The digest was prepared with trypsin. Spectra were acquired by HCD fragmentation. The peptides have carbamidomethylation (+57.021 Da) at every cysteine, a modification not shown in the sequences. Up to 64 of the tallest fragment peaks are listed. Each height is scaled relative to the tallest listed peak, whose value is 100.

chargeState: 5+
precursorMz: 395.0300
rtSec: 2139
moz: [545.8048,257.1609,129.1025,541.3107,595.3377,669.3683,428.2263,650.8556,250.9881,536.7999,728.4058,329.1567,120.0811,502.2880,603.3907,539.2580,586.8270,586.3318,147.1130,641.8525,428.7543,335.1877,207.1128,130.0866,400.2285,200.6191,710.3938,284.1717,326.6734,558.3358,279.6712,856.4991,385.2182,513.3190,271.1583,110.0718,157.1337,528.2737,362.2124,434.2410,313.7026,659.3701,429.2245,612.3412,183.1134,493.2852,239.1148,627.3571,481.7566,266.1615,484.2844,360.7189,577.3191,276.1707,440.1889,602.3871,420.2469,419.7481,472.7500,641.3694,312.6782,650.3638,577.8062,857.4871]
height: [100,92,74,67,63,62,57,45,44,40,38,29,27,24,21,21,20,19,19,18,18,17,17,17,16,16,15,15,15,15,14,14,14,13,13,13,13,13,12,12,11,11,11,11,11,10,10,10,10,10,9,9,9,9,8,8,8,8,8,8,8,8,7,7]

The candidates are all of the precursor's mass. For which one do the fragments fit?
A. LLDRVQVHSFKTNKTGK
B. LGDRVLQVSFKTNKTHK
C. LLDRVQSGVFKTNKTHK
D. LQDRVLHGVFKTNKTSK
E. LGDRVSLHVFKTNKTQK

Choice B (LGDRVLQVSFKTNKTHK). How many b and y ions match? 2 for A, 15 for B, 11 for C, 4 for D and 3 for E.

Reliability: 99%
Identified fragments:
545.8048 → y9^2+
257.1609 → y4^2+
129.1025 → y1-H2O
541.3107 → b5
595.3377 → y10^2+
428.2263 → GDRV internal
650.8556 → y11-NH3^2+
536.7999 → y9-H2O^2+
728.4058 → y6
329.1567 → GDR internal
120.0811 → Imm-F
502.2880 → y8^2+
586.8270 → y10-NH3^2+
586.3318 → y10-H2O^2+
147.1130 → y1
428.7543 → y7^2+
130.0866 → y1-NH3
710.3938 → y6-H2O
284.1717 → y2
856.4991 → y7
385.2182 → y3
513.3190 → y4
271.1583 → b5^2+
110.0718 → Imm-H
659.3701 → y11^2+
493.2852 → y8-H2O^2+
239.1148 → TH internal
627.3571 → y5
266.1615 → y2-H2O
484.2844 → DRVL internal
276.1707 → FK internal
420.2469 → y7-H2O^2+ iso1
419.7481 → y7-H2O^2+
650.3638 → y11-H2O^2+